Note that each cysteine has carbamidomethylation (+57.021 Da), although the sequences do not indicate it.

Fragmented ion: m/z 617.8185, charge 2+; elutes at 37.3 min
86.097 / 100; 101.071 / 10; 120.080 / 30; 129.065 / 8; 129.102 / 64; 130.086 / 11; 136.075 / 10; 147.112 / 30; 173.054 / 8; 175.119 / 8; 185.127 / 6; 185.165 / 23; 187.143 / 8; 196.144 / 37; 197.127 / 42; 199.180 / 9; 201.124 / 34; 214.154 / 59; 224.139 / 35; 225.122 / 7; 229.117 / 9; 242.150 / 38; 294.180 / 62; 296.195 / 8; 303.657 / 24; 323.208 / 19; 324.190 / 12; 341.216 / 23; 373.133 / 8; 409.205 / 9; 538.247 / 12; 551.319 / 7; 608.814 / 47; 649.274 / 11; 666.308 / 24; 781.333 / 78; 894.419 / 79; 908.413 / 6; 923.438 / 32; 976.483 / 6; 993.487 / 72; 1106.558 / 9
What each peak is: L/I immonium at 86.097; a1 at 101.071; F immonium at 120.080; y1-H2O at 129.102; y1-NH3 at 130.086; y1 at 147.112; int LD-CO at 201.124; a2 at 214.154; b2-H2O at 224.139; b2-NH3 at 225.122; int LD at 229.117; b2 at 242.150; y2 at 294.180; b3-H2O at 323.208; b3-NH3 at 324.190; b3 at 341.216; int DQE at 373.133; y3 at 409.205; y4 at 538.247; b5-H2O at 551.319; precursor-H2O++ at 608.814; y5-NH3 at 649.274; y5 at 666.308; y6 at 781.333; y7 at 894.419; b8-H2O at 923.438; y8 at 993.487; y9 at 1106.558
Possible identities:
1) QLVLDQEDFK, very high
Elemental formula: C55H87N13O19
Backbone bonds with an ion: 9 of 9
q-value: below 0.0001
Measured neutral mass: 1233.622 Da
Order not shown by the fragments: none

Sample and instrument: Source species: Burkholderia sp. H5.7(2011). Sample details: strain: SRS-46; genome: SAMN08567954; material: cells; treatment: untreated (no uranium); dose: 0 µM uranium; time: 1 day; medium: 4 M medium with 0.04% yeast extract. For digestion, trypsin was used. Run on Q Exactive.